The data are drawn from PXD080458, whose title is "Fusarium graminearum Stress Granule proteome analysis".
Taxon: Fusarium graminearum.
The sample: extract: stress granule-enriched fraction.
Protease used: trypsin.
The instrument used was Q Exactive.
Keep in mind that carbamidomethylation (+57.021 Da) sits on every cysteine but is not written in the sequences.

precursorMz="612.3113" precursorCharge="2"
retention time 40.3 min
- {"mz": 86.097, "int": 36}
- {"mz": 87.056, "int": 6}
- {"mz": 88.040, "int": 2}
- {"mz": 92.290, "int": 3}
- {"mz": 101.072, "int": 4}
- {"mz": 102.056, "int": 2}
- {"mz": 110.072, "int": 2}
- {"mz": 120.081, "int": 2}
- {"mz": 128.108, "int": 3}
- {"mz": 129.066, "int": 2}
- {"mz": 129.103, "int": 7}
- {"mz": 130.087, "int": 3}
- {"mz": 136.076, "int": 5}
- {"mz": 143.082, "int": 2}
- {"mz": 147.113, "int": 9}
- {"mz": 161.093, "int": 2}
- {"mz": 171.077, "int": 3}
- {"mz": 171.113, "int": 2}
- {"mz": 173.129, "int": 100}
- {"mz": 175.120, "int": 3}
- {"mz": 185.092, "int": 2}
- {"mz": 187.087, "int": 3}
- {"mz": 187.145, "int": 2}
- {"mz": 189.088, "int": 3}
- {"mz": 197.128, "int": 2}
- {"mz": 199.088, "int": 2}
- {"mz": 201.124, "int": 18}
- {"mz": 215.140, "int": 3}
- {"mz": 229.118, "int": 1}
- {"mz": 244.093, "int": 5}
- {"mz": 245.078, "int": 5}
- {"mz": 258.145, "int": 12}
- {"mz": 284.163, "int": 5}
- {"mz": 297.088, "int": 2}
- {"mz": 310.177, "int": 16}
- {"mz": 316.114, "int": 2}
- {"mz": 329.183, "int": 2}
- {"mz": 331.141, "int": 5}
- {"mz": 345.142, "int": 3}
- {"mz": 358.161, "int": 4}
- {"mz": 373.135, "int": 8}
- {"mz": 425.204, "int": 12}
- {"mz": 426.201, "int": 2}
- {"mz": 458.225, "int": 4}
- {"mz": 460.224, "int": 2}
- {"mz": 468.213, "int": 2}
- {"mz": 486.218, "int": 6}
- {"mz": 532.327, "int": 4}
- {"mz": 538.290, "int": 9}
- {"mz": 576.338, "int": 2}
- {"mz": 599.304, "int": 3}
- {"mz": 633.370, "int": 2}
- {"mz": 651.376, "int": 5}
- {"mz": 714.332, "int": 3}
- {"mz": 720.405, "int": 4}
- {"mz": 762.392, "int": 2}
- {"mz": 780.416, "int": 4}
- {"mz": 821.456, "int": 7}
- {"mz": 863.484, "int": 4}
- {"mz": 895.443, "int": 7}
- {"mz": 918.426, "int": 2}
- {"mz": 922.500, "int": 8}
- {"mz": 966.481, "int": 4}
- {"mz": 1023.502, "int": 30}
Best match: SLGADEIIDYK
How sure: 99%
Mods: none; Molecular formula: C54H86N12O20; Theoretical neutral mass: 1222.6081 Da; Mass error: -0.1 ppm; Share of listed intensity explained: 75%; Bond coverage: 9 of 10; Precursor neutral mass: 1222.608 Da
Assigned peaks: a2 (173.129) | imm L/I (86.097) | y9 (1023.502) | b2 (201.124) | y2 (310.177) | b3 (258.145) | y3 (425.204) | y4 (538.290) | y1 (147.113) | int. GADE (373.135) | y7 (895.443) | y1-H2O (129.103) | y5 (651.376) | imm Y (136.076) | int. DE (245.078) | int. GAD (244.093) | int. GA-CO (101.072) | y6 (780.416) | int. DEI (358.161) | y8 (966.481) | y1-NH3 (130.087) | imm E (102.056) | int. GA (129.066) | int. LG (171.113) | b5-H2O (426.201) | int. ADE (316.114) | imm D (88.040) | b4 (329.183) | int. ID (229.118)